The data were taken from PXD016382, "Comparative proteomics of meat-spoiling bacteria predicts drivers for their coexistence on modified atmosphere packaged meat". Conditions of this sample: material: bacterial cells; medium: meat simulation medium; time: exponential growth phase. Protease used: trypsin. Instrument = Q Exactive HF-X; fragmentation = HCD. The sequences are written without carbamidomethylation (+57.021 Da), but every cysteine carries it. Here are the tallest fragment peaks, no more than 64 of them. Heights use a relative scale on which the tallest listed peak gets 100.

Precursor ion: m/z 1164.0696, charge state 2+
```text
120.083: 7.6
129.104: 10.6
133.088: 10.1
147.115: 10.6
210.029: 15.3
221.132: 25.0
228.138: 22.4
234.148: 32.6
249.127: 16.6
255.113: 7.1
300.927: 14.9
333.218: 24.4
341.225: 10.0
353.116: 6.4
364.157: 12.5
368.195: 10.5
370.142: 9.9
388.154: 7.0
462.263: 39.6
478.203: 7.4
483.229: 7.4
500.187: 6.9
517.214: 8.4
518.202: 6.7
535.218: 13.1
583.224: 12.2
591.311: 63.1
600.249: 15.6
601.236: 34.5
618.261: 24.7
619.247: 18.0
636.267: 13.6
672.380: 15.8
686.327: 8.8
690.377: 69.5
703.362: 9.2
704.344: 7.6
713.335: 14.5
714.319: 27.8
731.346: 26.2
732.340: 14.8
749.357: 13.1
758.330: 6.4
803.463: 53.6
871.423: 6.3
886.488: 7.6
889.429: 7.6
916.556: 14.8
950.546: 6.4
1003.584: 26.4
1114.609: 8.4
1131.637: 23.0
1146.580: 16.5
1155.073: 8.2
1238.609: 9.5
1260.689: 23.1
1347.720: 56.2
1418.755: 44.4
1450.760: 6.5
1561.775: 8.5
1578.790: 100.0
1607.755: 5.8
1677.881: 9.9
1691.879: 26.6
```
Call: TFDNGTICASEQSIIVEEVSK, 0.99
Modified residues: only the fixed ones
Mass error: +10.6 ppm
Matched intensity: 69%
Cleavages seen: 19 of 20
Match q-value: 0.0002
Precursor neutral mass: 2326.125 Da
Residues whose order the peaks leave open: T1-F2
What each peak is: 147.12 y1 | 234.15 y2 | 333.22 y3 | 462.26 y4 | 591.31 y5 | 690.38 y6 | 803.46 y7 | 916.56 y8 | 1003.58 y9 | 1131.64 y10 | 1260.69 y11 | 1347.72 y12 | 1418.76 y13 | 1578.79 y14 | 1691.88 y15 | 249.13 b2 | 364.16 b3 | 478.20 b4 | 535.22 b5 | 636.27 b6 | 749.36 b7 | 129.10 y1-H2O | 1114.61 y10-NH3 | 1561.78 y14-NH3 | 517.21 b5-H2O | 618.26 b6-H2O | 619.25 b6-NH3 | 731.35 b7-H2O | 221.13 a2 | 1155.07 parent-H2O(2+) | 388.15 DNGT internal | 120.08 imm F